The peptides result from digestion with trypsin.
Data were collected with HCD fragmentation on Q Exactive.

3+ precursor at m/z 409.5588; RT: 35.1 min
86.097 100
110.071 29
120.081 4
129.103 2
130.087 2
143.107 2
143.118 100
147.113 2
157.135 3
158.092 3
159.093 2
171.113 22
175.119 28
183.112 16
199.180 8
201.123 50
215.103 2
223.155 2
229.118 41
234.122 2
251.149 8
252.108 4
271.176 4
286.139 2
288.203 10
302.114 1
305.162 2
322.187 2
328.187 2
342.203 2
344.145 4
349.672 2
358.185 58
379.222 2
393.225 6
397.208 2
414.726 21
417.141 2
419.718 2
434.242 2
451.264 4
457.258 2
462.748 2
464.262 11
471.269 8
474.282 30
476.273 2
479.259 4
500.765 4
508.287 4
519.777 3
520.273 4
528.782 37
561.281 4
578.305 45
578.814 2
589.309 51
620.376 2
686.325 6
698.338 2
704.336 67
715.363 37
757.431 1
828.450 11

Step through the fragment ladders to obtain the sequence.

The precursor ion (m/z 409.5588, charge 3+) has a neutral mass of 1225.655 Da.

We read the y series from the C-terminus, starting from water plus a proton (19.018):
y1 175.119: +156.101 = R
y2 322.187: +147.068 = F
y3 393.225: +71.038 = A
y4 464.262: +71.037 = A
y5 578.305: +114.043 = N
y6 715.363: +137.058 = H
y7 828.450: +113.087 = L/I
From: last y ion; to: whole peptide (MH+); difference: 398.21 = an unread stretch

Beginning at a proton (1.007), read the b ions from the N-terminus:
b2 171.113: +170.106 = perhaps A + V, or G + L/I (order unknown)
b3 286.139: +115.026 = D

Across the two ladders, b 286.139 to the complement of y 828.450: 113.08 = L/I

That gives (170.106 Da)DLLHNAAFR; these steps do not settle the rest. L = Leu or Ile.

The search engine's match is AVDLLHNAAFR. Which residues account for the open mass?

170.106: AV, 170.106 by calculation
Its calculated mass is 1225.657 Da, and the precursor gives 1225.655.

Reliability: very high
Peak labels: 86.097 immonium L/I; 110.071 immonium H; 120.081 immonium F; 143.118 a2; 158.092 y1-17; 171.113 b2; 175.119 y1; 201.123 int DL-28; 215.103 int VD; 223.155 int LH-28; 229.118 int DL; 251.149 int LH; 252.108 int HN; 286.139 b3; 305.162 y2-17; 322.187 y2; 328.187 int VDL; 342.203 int DLL; 349.672 y6-17^2; 358.185 y6^2; 393.225 y3; 414.726 y7^2; 464.262 y4; 471.269 y8^2; 479.259 int DLLH; 519.777 y9-18^2; 520.273 y9-17^2; 528.782 y9^2; 561.281 y5-17; 578.305 y5; 698.338 y6-17; 715.363 y6; 828.450 y7